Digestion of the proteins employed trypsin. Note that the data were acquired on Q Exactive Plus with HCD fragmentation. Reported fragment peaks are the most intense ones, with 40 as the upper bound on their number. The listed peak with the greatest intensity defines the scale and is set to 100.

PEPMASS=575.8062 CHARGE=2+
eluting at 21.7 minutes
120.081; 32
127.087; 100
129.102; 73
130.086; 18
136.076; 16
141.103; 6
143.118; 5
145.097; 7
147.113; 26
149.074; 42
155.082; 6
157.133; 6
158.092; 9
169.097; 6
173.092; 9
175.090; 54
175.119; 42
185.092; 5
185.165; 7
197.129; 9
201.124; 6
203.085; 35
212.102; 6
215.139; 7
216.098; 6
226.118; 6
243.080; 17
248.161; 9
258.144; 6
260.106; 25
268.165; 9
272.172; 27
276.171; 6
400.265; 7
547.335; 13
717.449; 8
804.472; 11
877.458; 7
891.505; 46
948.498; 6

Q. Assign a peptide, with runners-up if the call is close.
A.
  MQSSGLFKPR, near certain, 99%

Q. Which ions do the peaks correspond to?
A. 120.081 -> imm F, 158.092 -> y1-NH3, 175.119 -> y1, 243.080 -> b2-NH3, 258.144 -> internal SGL, 260.106 -> b2, 272.172 -> y2, 400.265 -> y3, 547.335 -> y4, 804.472 -> y7, 891.505 -> y8

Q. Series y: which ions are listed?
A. y1, y2, y3, y4, y7 and y8.

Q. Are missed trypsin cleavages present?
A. None present.

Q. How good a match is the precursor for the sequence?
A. By calculation the m/z is 575.8055, which means an error of +1.2 ppm.

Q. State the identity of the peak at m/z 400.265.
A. Peak at m/z 400.265, assigned y3: the last 3 residues (KPR), charge 1+.